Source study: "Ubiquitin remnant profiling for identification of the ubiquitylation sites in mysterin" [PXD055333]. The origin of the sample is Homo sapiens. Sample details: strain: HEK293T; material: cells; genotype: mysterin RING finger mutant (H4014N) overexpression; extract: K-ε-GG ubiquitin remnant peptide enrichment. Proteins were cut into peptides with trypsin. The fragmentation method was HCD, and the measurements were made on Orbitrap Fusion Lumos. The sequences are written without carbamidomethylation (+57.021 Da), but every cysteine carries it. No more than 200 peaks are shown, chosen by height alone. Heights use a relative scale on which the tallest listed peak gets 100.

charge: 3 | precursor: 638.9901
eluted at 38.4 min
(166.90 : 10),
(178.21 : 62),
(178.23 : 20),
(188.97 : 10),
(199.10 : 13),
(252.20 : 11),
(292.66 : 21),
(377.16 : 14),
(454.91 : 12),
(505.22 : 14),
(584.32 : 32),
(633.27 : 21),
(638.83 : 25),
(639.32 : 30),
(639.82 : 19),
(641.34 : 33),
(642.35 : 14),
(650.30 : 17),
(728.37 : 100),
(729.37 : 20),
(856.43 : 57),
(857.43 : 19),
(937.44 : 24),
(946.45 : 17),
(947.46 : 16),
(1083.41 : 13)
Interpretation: [-17.0265]-QHQQQK[+114.0429]ALQSGPPQSR [99%]
Mods: cyclisation to pyroglutamate on the N-terminus and a diglycine remnant of ubiquitin on K6
Molecular formula: C79H127N29O27
Error: +1.5 ppm
Bonds covered: 8 of 15
Protein match: Insulin-like growth factor 2 mRNA-binding protein 3 (IGF2BP3, O00425)
Position in protein: 562-577
Taxon: Homo sapiens
Measured neutral mass: 1913.948 Da
Residues whose order the peaks leave open: Q1-Q3, K6-A7, P12-R16
Peak identities: 292.66 y5 2+, 377.16 b3, 505.22 b4, 584.32 y5, 633.27 b5, 641.34 y6, 728.37 y7, 729.37 y7 M+1, 856.43 y8, 857.43 y8 M+1, 946.45 b7